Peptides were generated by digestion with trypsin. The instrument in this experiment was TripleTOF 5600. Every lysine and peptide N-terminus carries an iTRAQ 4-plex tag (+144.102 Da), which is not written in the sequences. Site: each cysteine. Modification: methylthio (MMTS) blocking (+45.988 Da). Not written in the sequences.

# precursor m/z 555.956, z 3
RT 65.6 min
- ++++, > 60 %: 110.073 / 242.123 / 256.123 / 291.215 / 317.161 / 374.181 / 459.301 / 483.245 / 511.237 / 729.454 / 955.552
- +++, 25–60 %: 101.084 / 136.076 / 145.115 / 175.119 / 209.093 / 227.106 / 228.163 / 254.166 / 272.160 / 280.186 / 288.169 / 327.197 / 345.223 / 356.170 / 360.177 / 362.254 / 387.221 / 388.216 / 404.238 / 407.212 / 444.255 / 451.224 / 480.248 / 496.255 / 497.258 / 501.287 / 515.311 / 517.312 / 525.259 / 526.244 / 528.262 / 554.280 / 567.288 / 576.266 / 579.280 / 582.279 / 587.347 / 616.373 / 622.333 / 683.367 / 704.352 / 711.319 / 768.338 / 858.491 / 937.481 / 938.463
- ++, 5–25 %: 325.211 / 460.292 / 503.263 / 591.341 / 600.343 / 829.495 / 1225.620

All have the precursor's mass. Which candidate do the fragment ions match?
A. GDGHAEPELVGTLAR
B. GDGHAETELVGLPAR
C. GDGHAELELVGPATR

Answer: A, GDGHAEPELVGTLAR. How many b and y ions match? 13 for A, 8 for B and 11 for C.

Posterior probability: 0.99
Fragment assignments: 374.181 (b3), 483.245 (a4), 955.552 (y9), 729.454 (y7), 511.237 (b4), 256.123 (b4++), 110.073 (H immonium), 317.161 (b2), 711.319 (b6), 517.312 (y5), 582.279 (b5), 356.170 (b3-H2O), 616.373 (y6), 175.119 (y1), 858.491 (y8), 272.160 (int GTL), 554.280 (a5), 460.292 (y4)